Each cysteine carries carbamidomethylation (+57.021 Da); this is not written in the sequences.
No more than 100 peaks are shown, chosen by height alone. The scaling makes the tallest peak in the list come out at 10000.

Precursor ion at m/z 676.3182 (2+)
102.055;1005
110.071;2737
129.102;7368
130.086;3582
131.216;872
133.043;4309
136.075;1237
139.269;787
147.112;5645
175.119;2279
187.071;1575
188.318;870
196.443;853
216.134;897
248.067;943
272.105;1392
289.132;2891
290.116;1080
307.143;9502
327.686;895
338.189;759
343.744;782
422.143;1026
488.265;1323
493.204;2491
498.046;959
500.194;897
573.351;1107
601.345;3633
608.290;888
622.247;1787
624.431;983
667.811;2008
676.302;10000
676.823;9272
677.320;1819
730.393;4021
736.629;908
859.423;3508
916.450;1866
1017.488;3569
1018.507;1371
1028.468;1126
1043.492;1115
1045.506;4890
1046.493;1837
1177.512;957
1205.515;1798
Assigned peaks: 102.055 (immonium E); 129.102 (y1-18); 130.086 (y1-17); 133.043 (immonium C(cam)); 147.112 (y1); 187.071 (int. EG); 289.132 (y2-18); 290.116 (y2-17); 307.143 (y2); 488.265 (b4); 493.204 (y4); 573.351 (a5); 601.345 (b5); 622.247 (y5); 667.811 (p-17(2+)); 730.393 (b6); 859.423 (b7); 916.450 (b8); 1028.468 (b9-17); 1045.506 (b9); 1046.493 (y9-18); 1177.512 (y10-18); 1205.515 (b10)
Possible sequences:
1. RMSLIEEGECK | almost certain
PTMs: only the fixed ones
Formula: C54H94N16O20S2
Calculated mass: 1350.6272 Da
Precursor mass error: -3.9 ppm
Explained intensity: 59%
Protein: Alpha-1,4 glucan phosphorylase (pygma, B5DG55)
Organism: Salmo salar
Observed mass: 1350.622 Da

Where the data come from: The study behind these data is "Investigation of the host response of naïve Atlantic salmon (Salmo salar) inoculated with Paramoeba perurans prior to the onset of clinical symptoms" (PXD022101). The sample was obtained from Salmo salar. Digestion: trypsin. The peptide ions were fragmented by HCD; the mass spectrometer was Q Exactive.